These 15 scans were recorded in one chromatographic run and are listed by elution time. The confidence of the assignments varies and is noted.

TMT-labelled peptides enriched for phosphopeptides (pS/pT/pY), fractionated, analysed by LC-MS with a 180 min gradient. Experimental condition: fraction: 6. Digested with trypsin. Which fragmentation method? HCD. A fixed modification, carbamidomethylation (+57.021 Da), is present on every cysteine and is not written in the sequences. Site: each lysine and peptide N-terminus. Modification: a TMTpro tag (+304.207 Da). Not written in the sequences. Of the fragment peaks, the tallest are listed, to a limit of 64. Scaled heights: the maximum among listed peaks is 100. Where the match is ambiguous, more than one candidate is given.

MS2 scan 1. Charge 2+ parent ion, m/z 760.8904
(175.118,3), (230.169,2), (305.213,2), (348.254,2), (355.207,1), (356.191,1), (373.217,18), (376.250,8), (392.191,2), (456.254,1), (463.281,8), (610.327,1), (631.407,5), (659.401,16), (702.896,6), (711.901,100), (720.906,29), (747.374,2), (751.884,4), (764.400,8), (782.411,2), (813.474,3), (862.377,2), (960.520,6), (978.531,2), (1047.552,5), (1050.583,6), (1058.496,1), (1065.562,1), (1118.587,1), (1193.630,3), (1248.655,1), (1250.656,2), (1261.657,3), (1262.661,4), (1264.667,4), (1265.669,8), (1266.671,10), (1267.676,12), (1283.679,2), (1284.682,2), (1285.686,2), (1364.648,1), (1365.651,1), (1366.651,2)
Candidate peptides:
1. ASPVPGPGT[Phospho]PTR (confident)
Calculated monoisotopic mass: 1519.7720 Da
Ion assignments:
  175.118 y1
  305.213 tag ion
  348.254 a1
  355.207 y3-H2O
  356.191 y3-NH3
  373.217 y3
  376.250 b1
  456.254 y4-H3PO4
  463.281 b2
  610.327 y6-H3PO4
  631.407 a4
  659.401 b4
  711.901 prec-H3PO4++
  751.884 prec-H2O++
  764.400 y8-H3PO4
  813.474 b6
  862.377 y8
  960.520 y10-H3PO4
  1047.552 y11-H3PO4
  1050.583 b9-H3PO4
  1058.496 y10

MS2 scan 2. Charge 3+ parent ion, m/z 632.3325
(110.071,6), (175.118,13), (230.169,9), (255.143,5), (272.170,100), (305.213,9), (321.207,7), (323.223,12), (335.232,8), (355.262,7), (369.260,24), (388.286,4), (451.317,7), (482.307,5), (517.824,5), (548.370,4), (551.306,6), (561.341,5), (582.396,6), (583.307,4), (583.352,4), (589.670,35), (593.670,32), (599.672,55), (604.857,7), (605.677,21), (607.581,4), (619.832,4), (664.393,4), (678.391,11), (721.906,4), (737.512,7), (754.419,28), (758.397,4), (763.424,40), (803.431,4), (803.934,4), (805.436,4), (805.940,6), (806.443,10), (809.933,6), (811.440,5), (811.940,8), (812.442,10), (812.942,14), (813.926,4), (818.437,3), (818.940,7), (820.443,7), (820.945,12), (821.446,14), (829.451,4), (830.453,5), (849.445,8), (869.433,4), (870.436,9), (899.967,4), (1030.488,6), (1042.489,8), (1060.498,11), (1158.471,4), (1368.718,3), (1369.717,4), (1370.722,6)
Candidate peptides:
1. KPEASSFST[Phospho]PR (confident)
Calculated monoisotopic mass: 1893.9847 Da
Ion assignments:
  175.118 y1
  255.143 y2-NH3
  272.170 y2
  305.213 tag ion
  369.260 b1++
  482.307 b3++
  517.824 b4++
  561.341 b5++
  599.672 prec-H3PO4+++
  604.857 b6++
  678.391 b7++
  721.906 b8++
  737.512 b1
  763.424 b9-H3PO4++
  1060.498 y10-H3PO4
  1158.471 y10

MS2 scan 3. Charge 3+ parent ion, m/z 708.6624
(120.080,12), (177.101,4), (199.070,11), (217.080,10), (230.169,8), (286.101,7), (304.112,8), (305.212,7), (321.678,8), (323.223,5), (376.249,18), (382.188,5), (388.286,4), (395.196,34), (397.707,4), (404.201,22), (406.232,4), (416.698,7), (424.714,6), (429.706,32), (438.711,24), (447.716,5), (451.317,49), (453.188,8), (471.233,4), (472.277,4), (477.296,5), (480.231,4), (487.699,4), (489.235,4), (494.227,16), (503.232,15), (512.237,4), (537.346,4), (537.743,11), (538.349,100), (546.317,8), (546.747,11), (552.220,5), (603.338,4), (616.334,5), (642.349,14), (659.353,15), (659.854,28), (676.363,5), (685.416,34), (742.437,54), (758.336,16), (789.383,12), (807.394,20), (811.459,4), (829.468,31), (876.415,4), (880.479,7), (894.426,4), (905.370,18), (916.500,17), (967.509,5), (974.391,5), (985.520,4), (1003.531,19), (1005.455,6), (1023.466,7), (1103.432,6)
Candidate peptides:
1. ATS[Phospho]GGM[Oxidation]SESSSGFSK (confident)
Calculated monoisotopic mass: 2122.9739 Da
Ion assignments:
  120.080 imm(F)
  199.070 internal-SE-H2O
  217.080 internal-SE
  286.101 internal-SES-H2O
  304.112 internal-SES
  305.212 tag ion
  376.249 b1
  406.232 y5-H2O++
  451.317 y1
  477.296 b2
  538.349 y2
  546.317 b3-H3PO4
  603.338 b4-H3PO4
  685.416 y3
  742.437 y4
  758.336 b5
  807.394 b6-H3PO4
  811.459 y5-H2O
  829.468 y5
  894.426 b7-H3PO4
  905.370 b6
  916.500 y6
  974.391 b7-H2O
  985.520 y7-H2O
  1003.531 y7
  1023.466 b8-H3PO4
  1103.432 b8-H2O

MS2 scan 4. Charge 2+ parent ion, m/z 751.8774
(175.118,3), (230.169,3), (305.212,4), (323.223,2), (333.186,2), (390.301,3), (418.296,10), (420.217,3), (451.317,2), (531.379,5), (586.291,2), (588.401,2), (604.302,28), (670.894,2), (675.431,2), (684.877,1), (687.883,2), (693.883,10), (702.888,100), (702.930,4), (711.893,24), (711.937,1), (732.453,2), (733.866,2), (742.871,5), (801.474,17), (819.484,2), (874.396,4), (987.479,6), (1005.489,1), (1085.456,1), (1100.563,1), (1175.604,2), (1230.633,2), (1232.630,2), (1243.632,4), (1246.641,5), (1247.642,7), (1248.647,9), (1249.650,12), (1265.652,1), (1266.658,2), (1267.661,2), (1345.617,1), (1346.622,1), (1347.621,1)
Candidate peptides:
1. LLGSGS[Phospho]PSSSAR (probable)
2. LLGSGSPS[Phospho]SSAR (unlikely)
Calculated monoisotopic mass: 1501.7462 Da
Ion assignments (best match):
  175.118 y1
  305.212 tag ion
  333.186 y3
  390.301 a1
  418.296 b1
  420.217 y4
  531.379 b2
  586.291 y6-H2O
  588.401 b3
  604.302 y6
  675.431 b4
  702.888 prec-H3PO4++
  732.453 b5
  742.871 prec-H2O++
  801.474 b6-H3PO4
  874.396 y10-H3PO4
  987.479 y11-H3PO4
  1085.456 y11

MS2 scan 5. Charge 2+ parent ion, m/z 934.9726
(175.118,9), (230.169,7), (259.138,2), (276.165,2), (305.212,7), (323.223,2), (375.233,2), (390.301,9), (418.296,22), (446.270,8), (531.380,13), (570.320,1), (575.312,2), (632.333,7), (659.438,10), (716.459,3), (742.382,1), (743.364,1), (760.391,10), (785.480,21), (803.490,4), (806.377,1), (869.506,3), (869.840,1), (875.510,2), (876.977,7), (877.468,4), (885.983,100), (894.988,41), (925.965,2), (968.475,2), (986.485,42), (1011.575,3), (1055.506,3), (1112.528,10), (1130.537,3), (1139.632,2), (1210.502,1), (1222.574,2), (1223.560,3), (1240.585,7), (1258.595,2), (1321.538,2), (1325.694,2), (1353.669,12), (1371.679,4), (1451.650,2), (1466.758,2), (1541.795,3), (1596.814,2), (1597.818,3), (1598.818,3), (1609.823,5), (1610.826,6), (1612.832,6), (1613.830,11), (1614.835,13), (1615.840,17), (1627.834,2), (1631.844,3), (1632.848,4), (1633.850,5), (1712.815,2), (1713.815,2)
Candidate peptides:
1. LLQGS[Phospho]PEQGEAVTR (confident)
Calculated monoisotopic mass: 1867.9365 Da
Ion assignments:
  175.118 y1
  259.138 y2-NH3
  276.165 y2
  305.212 tag ion
  375.233 y3
  390.301 a1
  418.296 b1
  446.270 y4
  531.380 b2
  575.312 y5
  632.333 y6
  659.438 b3
  716.459 b4
  742.382 y7-H2O
  743.364 y7-NH3
  760.391 y7
  785.480 b5-H3PO4
  885.983 prec-H3PO4++
  925.965 prec-H2O++
  968.475 y9-H2O
  986.485 y9
  1011.575 b7-H3PO4
  1055.506 y10-H3PO4
  1112.528 y11-H3PO4
  1139.632 b8-H3PO4
  1210.502 y11
  1240.585 y12-H3PO4
  1321.538 y12-NH3
  1325.694 b10-H3PO4
  1353.669 y13-H3PO4
  1451.650 y13

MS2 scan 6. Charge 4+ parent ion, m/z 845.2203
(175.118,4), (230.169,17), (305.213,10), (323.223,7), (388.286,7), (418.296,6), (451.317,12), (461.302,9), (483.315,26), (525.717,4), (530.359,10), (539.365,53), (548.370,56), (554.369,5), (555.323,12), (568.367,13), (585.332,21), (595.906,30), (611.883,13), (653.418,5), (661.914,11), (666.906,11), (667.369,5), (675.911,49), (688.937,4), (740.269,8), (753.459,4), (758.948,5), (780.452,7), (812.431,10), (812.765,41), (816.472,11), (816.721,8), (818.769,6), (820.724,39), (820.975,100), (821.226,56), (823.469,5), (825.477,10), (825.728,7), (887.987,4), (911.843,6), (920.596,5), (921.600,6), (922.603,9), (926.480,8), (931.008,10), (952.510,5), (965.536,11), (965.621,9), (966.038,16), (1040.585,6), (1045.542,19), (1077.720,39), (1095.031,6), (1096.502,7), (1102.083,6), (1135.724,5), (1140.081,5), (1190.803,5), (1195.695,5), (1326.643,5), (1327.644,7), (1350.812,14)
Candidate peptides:
1. LKN[Deamidated]GLSQPS[Phospho]EEEADIPKPK (probable)
Calculated monoisotopic mass: 3376.8637 Da
Ion assignments:
  305.213 tag ion
  418.296 b1
  451.317 y1
  483.315 b3++
  530.359 y2-H2O
  539.365 y4++
  548.370 y2
  568.367 b5++
  595.906 y5++
  611.883 b6++
  653.418 y6++
  666.906 b7-H2O++
  675.911 b7++
  688.937 y7++
  753.459 y8++
  758.948 b9-H3PO4++
  820.724 prec-H3PO4++++
  820.975 prec-H3PO4++++ 13C
  821.226 prec-H3PO4++++ 13C2
  823.469 b10-H3PO4++
  887.987 b11-H3PO4++
  952.510 b12-H3PO4++
  965.536 y12-H3PO4++
  965.621 b3
  966.038 y12-H3PO4++ 13C
  1045.542 b14-H3PO4++
  1077.720 y4
  1102.083 b15-H3PO4++
  1135.724 b5
  1190.803 y5
  1350.812 b7

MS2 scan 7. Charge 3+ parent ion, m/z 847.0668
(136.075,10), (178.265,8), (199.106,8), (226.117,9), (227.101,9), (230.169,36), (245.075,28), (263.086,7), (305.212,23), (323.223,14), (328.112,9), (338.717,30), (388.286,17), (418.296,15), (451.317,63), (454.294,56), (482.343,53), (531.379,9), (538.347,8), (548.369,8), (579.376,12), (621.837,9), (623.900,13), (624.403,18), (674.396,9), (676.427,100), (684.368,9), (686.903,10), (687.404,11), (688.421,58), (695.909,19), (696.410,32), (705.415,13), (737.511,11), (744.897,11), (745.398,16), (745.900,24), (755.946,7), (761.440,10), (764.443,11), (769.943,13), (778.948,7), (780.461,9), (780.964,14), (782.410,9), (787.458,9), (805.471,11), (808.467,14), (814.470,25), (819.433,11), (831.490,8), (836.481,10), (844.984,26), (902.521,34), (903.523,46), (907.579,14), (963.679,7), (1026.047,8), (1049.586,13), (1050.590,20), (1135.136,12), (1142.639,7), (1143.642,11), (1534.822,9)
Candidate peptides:
1. LLKPGEEPSEY[Phospho]TDEED (likely)
2. LLKPGEEPSEYT[Phospho]DEED (unlikely)
Ion assignments (best match):
  136.075 imm(Y)
  245.075 y2-H2O
  263.086 y2
  305.212 tag ion
  418.296 b1
  482.343 b3++
  531.379 b2
  623.900 b6++
  624.403 b6++ 13C
  688.421 b7++
  780.461 b9++
  780.964 b9++ 13C
  844.984 b10++
  963.679 b3

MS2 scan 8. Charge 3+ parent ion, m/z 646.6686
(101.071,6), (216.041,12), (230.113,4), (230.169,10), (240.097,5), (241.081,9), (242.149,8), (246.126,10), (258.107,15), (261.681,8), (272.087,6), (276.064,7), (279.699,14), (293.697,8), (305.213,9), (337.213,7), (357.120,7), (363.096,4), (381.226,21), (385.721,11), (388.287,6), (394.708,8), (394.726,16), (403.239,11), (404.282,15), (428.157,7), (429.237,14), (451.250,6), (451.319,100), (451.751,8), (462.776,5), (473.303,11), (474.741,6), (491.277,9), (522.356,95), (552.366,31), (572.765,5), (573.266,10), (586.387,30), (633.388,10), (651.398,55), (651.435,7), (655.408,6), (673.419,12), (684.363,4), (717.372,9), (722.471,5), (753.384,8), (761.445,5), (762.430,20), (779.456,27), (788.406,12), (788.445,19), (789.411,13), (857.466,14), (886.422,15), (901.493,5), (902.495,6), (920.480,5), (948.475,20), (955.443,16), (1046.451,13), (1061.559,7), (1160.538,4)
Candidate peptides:
1. VS[Phospho]LSDCIQEAK (confident)
Calculated monoisotopic mass: 1936.9826 Da
Ion assignments:
  101.071 imm(Q)
  230.113 internal-QE-CO
  240.097 internal-QE-H2O
  242.149 internal-IQ
  258.107 internal-QE
  261.681 y2++
  276.064 internal-DC
  305.213 tag ion
  363.096 internal-SDC
  381.226 y4-H2O++
  404.282 b1
  451.319 y1
  473.303 b2-H3PO4
  522.356 y2
  586.387 b3-H3PO4
  633.388 y3-H2O
  651.398 y3
  673.419 b4-H3PO4
  684.363 b3
  753.384 b4-H2O
  761.445 y4-H2O
  762.430 y4-NH3
  779.456 y4
  788.445 b5-H3PO4
  886.422 b5
  948.475 b6-H3PO4
  1046.451 b6
  1061.559 b7-H3PO4

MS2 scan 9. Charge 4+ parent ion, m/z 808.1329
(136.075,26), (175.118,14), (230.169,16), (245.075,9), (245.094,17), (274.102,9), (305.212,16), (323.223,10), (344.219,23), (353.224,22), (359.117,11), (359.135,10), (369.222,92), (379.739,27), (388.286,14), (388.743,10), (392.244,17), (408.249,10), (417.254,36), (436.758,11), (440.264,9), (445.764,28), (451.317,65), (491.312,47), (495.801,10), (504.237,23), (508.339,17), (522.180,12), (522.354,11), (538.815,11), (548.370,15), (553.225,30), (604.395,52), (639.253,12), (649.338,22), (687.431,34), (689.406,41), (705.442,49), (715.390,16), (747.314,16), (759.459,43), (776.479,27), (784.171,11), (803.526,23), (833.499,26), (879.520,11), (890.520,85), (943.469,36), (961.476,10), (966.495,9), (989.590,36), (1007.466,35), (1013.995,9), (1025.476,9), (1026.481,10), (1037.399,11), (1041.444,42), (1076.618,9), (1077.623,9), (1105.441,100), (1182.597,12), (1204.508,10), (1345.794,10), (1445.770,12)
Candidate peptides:
1. SVLTAGGVSGEELDENYVPM[Oxidation]NPNS[Phospho]PPR (probable)
Calculated monoisotopic mass: 3228.4971 Da
Ion assignments:
  136.075 imm(Y)
  175.118 y1
  245.075 internal-DE
  245.094 internal-PM[Oxidation]
  274.102 internal-SGE
  305.212 tag ion
  359.117 internal-DEN
  359.135 internal-PM[Oxidation]N
  369.222 y3
  392.244 b1
  491.312 b2
  504.237 y9-H3PO4++
  522.180 internal-DENY
  553.225 y9++
  604.395 b3
  649.338 y6-H3PO4
  687.431 b4-H2O
  705.442 b4
  747.314 y6
  776.479 b5
  833.499 b6
  890.520 b7
  989.590 b8
  1007.466 y9-H3PO4
  1041.444 y9-CH4SO
  1076.618 b9
  1077.623 b9 13C
  1105.441 y9
  1204.508 y10

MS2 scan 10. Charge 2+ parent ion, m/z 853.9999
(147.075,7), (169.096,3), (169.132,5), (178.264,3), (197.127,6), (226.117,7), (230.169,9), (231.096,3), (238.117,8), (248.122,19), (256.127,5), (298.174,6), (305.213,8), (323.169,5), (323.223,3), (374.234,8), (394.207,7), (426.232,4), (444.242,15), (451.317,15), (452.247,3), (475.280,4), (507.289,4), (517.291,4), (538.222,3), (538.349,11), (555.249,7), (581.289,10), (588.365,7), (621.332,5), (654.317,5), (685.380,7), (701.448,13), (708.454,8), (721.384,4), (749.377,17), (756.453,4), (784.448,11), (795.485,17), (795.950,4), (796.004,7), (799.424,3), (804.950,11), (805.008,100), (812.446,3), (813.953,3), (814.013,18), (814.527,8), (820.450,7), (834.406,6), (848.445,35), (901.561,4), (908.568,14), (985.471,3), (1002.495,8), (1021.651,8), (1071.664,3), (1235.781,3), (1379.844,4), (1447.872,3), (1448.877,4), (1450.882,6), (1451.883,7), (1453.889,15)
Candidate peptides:
1. S[Phospho]TIIISGISK (confident)
Calculated monoisotopic mass: 1705.9876 Da
Ion assignments:
  305.213 tag ion
  451.317 y1
  475.280 b2-H3PO4
  538.349 y2
  555.249 b2-H2O
  588.365 b3-H3PO4
  701.448 b4-H3PO4
  708.454 y4
  795.485 y5
  799.424 b4
  805.008 prec-H3PO4++
  814.527 b5-H3PO4
  901.561 b6-H3PO4
  908.568 y6
  1021.651 y7
  1071.664 b8-H3PO4
  1235.781 y9

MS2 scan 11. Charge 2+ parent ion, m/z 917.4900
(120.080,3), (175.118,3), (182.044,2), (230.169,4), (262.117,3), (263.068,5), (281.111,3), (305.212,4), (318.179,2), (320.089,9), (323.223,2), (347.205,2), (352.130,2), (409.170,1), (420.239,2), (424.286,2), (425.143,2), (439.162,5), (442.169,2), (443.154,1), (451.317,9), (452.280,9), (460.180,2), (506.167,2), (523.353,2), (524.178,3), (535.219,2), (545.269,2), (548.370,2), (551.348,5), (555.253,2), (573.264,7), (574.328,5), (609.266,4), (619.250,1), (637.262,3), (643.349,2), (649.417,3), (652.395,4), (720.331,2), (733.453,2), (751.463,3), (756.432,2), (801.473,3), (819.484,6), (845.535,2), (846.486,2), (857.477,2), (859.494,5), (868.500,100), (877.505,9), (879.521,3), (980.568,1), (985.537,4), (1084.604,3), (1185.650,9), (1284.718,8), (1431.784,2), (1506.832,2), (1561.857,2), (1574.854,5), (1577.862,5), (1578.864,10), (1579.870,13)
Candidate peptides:
1. FVTVQTIS[Phospho]GTGALR (probable)
Calculated monoisotopic mass: 1832.9722 Da
Ion assignments:
  120.080 imm(F)
  175.118 y1
  305.212 tag ion
  424.286 a1
  452.280 b1
  523.353 a2
  551.348 b2
  574.328 y6
  643.349 y7-H3PO4
  652.395 b3
  733.453 b4-H2O
  751.463 b4
  756.432 y8-H3PO4
  857.477 y9-H3PO4
  868.500 prec-H3PO4++
  879.521 b5
  980.568 b6
  985.537 y10-H3PO4
  1084.604 y11-H3PO4
  1185.650 y12-H3PO4
  1284.718 y13-H3PO4

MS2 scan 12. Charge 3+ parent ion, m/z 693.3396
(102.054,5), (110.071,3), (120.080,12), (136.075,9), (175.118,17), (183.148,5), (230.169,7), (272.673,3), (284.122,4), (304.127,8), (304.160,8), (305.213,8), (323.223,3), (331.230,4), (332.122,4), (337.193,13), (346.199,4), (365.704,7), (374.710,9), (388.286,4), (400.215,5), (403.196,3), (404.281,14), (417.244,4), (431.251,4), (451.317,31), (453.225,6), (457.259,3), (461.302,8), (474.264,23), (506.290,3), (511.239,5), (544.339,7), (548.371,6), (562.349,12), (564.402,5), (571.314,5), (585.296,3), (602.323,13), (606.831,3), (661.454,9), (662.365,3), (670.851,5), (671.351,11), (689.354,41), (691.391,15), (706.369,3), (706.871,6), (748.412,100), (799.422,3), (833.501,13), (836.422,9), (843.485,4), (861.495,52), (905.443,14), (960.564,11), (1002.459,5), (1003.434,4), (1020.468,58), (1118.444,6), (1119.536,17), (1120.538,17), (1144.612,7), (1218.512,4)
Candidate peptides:
1. VGTEGLVDS[Phospho]FSQGLER (confident)
Calculated monoisotopic mass: 2077.0054 Da
Ion assignments:
  102.054 imm(E)
  120.080 imm(F)
  175.118 y1
  304.160 y2
  305.213 tag ion
  400.215 y3-NH3
  404.281 b1
  417.244 y3
  453.225 y8-H3PO4++
  461.302 b2
  474.264 y4
  544.339 b3-H2O
  562.349 b3
  585.296 y5-NH3
  602.323 y5
  689.354 y6
  691.391 b4
  748.412 b5
  833.501 a6
  836.422 y7
  843.485 b6-H2O
  861.495 b6
  905.443 y8-H3PO4
  960.564 b7
  1020.468 y9-H3PO4
  1118.444 y9
  1119.536 y10-H3PO4
  1120.538 y10-H3PO4 13C
  1144.612 b9-H3PO4

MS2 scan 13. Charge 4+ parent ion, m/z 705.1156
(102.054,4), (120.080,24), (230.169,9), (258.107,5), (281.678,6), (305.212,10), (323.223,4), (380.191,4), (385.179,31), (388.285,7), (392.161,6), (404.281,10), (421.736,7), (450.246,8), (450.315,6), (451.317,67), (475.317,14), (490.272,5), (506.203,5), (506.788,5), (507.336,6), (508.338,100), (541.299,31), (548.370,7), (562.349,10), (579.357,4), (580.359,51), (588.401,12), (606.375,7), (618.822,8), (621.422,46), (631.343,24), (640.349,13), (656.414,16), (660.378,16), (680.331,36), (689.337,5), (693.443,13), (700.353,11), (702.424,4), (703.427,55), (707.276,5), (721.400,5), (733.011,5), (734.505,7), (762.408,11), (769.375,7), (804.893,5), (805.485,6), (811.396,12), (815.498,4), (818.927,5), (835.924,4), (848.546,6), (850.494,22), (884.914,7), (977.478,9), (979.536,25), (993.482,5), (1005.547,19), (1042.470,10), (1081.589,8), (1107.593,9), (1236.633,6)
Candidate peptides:
1. LGTHEGLS[Phospho]PTPFM[Oxidation]NSNLIGK (confident)
Calculated monoisotopic mass: 2816.4429 Da
Ion assignments:
  102.054 imm(E)
  120.080 imm(F)
  305.212 tag ion
  392.161 internal-PFM[Oxidation]
  421.736 b5++
  450.246 b6++
  451.317 y1
  475.317 b2
  506.203 internal-PFM[Oxidation]N
  506.788 b7++
  508.338 y2
  541.299 b8-H3PO4++
  548.370 a3
  621.422 y3
  640.349 b10-H3PO4++
  680.331 b10-H2O++
  689.337 b10++
  707.276 internal-PFM[Oxidation]NSN
  734.505 y4
  762.408 b12-H3PO4++
  811.396 b12++
  835.924 b13-H3PO4++
  848.546 y5
  884.914 b13++
  993.482 b16-H3PO4++
  1042.470 b16++
  1081.589 b8-H3PO4

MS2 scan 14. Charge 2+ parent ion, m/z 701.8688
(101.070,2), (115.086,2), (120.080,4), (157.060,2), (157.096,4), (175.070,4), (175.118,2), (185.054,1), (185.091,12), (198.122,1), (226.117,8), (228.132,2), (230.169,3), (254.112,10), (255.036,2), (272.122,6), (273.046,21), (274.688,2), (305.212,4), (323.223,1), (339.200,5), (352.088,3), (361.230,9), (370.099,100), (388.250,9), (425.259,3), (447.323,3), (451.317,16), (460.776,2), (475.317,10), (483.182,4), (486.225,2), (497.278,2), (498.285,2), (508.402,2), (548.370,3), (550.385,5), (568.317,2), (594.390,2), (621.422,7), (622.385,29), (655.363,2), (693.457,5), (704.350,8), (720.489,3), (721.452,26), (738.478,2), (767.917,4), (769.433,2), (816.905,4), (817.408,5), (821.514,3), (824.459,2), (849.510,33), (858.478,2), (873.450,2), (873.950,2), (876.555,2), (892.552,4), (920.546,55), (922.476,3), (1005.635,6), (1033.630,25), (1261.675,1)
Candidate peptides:
1. GLFVQALPS[Phospho]S (probable)
2. GLFVQALPSS[Phospho] (unlikely)
Calculated monoisotopic mass: 1401.7230 Da
Ion assignments (best match):
  101.070 imm(Q)
  120.080 imm(F)
  175.070 y2-H3PO4
  228.132 internal-VQ
  255.036 y2-H2O
  272.122 y3-H3PO4
  273.046 y2
  305.212 tag ion
  352.088 y3-H2O
  370.099 y3
  447.323 a2
  475.317 b2
  483.182 y4
  594.390 a3
  622.385 b3
  693.457 a4
  721.452 b4
  821.514 a5
  849.510 b5
  892.552 a6
  920.546 b6
  1005.635 a7
  1033.630 b7

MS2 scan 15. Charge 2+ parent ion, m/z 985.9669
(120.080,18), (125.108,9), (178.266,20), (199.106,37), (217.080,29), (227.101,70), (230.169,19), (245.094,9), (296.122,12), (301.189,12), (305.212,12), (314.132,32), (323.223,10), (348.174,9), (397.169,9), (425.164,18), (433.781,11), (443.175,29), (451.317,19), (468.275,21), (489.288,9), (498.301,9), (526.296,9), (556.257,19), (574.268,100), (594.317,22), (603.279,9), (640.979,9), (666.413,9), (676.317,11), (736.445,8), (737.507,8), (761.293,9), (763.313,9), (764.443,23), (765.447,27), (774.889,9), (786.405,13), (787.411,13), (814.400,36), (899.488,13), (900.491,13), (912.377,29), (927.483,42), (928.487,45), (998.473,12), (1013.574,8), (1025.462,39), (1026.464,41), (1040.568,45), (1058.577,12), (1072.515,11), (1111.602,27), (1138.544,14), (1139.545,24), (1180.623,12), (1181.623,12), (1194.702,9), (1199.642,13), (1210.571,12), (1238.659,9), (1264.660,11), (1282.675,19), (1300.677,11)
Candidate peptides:
1. YGS[Phospho]GYLLASTPESEL (confident)
Calculated monoisotopic mass: 1969.9246 Da
Ion assignments:
  296.122 internal-PES-H2O
  305.212 tag ion
  314.132 internal-PES
  348.174 y3
  443.175 internal-PESE
  468.275 b1
  556.257 y5-H2O
  574.268 y5
  594.317 b3-H3PO4
  814.400 b5-H3PO4
  912.377 b5
  927.483 b6-H3PO4
  928.487 b6-H3PO4 13C
  1025.462 b6
  1026.464 b6 13C
  1040.568 b7-H3PO4
  1111.602 b8-H3PO4
  1138.544 b7